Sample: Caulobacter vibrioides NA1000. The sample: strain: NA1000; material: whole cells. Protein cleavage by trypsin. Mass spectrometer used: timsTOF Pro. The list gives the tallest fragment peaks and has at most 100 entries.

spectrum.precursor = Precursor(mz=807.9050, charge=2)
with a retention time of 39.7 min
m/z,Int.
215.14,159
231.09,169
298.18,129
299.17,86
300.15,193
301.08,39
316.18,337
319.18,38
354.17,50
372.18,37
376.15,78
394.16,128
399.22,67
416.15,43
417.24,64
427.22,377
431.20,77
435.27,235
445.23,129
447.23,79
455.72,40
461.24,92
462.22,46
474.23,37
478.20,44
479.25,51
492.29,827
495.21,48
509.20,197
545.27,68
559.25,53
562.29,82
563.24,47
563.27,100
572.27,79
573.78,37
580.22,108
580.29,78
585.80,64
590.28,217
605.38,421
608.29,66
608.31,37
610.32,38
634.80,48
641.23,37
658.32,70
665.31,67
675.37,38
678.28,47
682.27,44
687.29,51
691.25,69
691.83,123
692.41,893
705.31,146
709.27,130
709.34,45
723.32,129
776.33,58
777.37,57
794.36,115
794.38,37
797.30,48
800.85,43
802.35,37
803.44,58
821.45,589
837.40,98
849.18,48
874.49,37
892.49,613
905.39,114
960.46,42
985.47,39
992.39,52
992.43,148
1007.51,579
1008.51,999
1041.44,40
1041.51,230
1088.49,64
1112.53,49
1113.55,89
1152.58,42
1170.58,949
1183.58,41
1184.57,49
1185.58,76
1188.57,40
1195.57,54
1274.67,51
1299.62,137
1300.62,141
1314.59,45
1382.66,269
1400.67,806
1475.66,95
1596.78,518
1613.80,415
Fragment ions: {"435.27": "y3 +FLR", "492.29": "y4 +G", "605.38": "y5 +I", "692.41": "y6 +S", "821.45": "y7 +E", "892.49": "y8 +A", "1007.51": "y9 +D", "1170.58": "y10 +Y", "585.80": "y10^2", "1299.62": "y11 +E", "1400.67": "y12 +T", "215.14": "b2 +TI", "316.18": "b3 +T", "445.23": "b4 +E", "608.29": "b5 +Y", "723.32": "b6 +D", "794.36": "b7 +A", "675.37": "y6-17", "803.44": "y7-18", "874.49": "y8-18", "1152.58": "y10-18", "1382.66": "y12-18", "691.83": "y12-18^2", "298.18": "b3-18", "427.22": "b4-18", "590.28": "b5-18", "705.31": "b6-18", "776.33": "b7-18", "905.39": "b8-18", "992.43": "b9-18", "417.24": "a4", "580.29": "a5", "394.16": "TEY internal", "1300.62": "y11 M+1"}
First choice: TITEYDAESIGFLR (99%)
Calculated monoisotopic mass: 1613.7937 Da; Precursor mass error: +1.1 ppm; Bonds covered: 10 of 13; Protein's organism: Caulobacter vibrioides; Neutral mass: 1613.795 Da